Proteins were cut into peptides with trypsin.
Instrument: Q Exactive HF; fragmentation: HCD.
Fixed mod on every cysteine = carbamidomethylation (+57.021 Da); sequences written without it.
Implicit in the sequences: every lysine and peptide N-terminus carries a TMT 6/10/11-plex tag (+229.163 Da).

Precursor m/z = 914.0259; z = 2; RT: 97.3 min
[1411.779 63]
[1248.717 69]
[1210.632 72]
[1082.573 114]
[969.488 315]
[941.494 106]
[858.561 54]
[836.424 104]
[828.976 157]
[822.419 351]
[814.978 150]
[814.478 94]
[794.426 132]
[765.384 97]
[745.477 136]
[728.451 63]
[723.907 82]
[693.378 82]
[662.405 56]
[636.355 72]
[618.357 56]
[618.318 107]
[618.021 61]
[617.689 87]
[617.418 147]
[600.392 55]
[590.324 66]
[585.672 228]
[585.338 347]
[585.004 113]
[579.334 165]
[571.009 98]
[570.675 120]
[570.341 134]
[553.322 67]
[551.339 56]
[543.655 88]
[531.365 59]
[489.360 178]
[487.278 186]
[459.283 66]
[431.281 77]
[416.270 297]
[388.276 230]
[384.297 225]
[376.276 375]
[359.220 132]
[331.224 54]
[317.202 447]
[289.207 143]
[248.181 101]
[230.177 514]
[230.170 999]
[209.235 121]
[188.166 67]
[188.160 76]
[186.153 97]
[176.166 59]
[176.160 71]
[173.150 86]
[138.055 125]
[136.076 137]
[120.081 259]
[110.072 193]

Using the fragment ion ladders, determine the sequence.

The precursor at m/z 914.0259 with charge 2+ has a neutral mass of 1826.037 Da.

y ladder (C-terminus first), start = water + proton (19.018):
y1 376.276: +357.258 = K(+229.16)
y2 489.360: +113.084 = L/I
y3 617.418: +128.058 = Q
y4 745.477: +128.059 = Q
y5 858.561: +113.084 = L/I
y 1248.717: +390.156 = an open gap
y 1411.779: +163.062 = Y
What is left from the last y ion to MH+: 415.27 = possibly S + V, after taking off the terminal +229.16

Here is the b series, read from the N-terminus and starting from a proton (1.007):
b1 317.202: +316.195 = S with the terminal +229.16
b2 416.270: +99.068 = V
b3 579.334: +163.064 = Y
b4 636.355: +57.021 = G
b5 693.378: +57.023 = G
b6 822.419: +129.041 = E
b7 969.488: +147.069 = F
b8 1082.573: +113.085 = L/I
b9 1210.632: +128.059 = Q
MH+ minus water minus the last b ion: 598.40 = an open gap

Match: SVYGGEFIQQLK, calculated mass 1826.034 Da. These steps cannot tell L from I.

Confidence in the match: very strong, 99%
Annotated peaks: 120.08 = Imm-F, 136.08 = Imm-Y, 230.17 = intact tag, 289.21 = a1, 317.20 = b1, 376.28 = y1, 388.28 = a2, 416.27 = b2, 489.36 = y2, 551.34 = a3, 579.33 = b3, 600.39 = y3-17, 617.42 = y3, 636.36 = b4, 693.38 = b5, 728.45 = y4-17, 745.48 = y4, 794.43 = a6, 822.42 = b6, 858.56 = y5, 941.49 = a7, 969.49 = b7, 1082.57 = b8, 1210.63 = b9, 1248.72 = y9, 1411.78 = y10